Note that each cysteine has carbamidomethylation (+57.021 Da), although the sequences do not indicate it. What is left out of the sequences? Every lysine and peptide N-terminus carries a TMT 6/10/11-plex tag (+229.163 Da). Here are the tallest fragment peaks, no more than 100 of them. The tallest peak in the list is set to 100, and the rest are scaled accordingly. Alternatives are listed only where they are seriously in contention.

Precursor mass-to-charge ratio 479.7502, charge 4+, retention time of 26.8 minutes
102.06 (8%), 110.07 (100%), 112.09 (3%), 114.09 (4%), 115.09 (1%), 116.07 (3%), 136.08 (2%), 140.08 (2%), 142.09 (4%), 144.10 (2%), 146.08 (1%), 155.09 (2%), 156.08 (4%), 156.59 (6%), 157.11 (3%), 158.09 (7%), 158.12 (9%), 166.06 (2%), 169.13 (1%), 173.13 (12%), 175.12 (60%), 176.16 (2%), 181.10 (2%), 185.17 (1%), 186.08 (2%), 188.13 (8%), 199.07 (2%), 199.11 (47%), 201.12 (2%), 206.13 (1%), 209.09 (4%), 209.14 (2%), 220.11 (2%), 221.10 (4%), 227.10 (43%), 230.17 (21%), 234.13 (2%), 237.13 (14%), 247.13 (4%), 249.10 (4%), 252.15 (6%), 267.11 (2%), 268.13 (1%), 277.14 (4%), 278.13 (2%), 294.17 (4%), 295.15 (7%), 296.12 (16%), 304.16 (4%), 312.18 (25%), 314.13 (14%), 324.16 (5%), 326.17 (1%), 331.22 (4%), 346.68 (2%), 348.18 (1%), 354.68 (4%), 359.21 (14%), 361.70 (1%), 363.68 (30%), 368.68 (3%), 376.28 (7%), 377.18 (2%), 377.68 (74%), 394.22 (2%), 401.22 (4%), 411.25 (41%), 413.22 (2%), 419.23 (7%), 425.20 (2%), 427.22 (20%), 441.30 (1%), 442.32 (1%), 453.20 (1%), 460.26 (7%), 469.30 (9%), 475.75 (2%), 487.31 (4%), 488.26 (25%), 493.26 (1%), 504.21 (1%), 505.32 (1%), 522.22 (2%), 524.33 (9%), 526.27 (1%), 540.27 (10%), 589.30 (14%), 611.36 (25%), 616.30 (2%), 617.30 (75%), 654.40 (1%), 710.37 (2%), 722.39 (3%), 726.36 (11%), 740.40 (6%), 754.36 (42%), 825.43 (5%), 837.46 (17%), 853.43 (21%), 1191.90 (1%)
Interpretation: EEEHVPEPESIVHR
Confidence in the match: secure, 99%
Molecular formula: C80[13C]4H131N22[15N]O28
Calculated monoisotopic mass: 1914.9638 Da
Mass error: +4.1 ppm
Matched intensity: 84%
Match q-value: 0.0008
From protein: Cardiomyopathy-associated protein 5 (Cmya5, E9QLJ0)
Protein positions: 633-646
Protein's organism: Mus musculus
Neutral mass: 1914.972 Da
Fragment assignments:
Imm-E 102.06
Imm-H 110.07
Imm-R-NH3 112.09
y2^2 156.59
y1-H2O 157.11
y1-NH3 158.09
internal-SI-CO 173.13
y1 175.12
internal-PE-CO 199.11
internal-SI 201.12
y3^2 206.13
internal-PE-H2O 209.09
internal-HV-CO 209.14
internal-PE 227.10
intact tag 230.17
internal-HV 237.13
internal-EH-H2O 249.10
internal-EH 267.11
y2-H2O 294.17
y2-NH3 295.15
internal-PES-H2O 296.12
y2 312.18
internal-PES 314.13
internal-PEP 324.16
internal-VPE 326.17
a1 331.22
b1 359.21
y6-H2O^2 361.70
b4-H2O^2 368.68
b4^2 377.68
y3-NH3 394.22
y3 411.25
y7^2 419.23
b5^2 427.22
internal-PEPE 453.20
a2 460.26
b6^2 475.75
b2 488.26
y4 524.33
b7^2 540.27
a3 589.30
y5 611.36
b3 617.30
y6-H2O 722.39
a4 726.36
y6 740.40
b4 754.36
a5 825.43
y7 837.46
b5 853.43

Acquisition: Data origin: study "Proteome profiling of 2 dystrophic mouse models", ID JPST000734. organism=Mus musculus. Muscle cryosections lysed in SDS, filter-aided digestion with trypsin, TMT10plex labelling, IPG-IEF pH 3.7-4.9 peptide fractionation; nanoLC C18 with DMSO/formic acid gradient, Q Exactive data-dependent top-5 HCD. Proteolysis: trypsin. The spectra come from Q Exactive, and fragmentation was by HCD.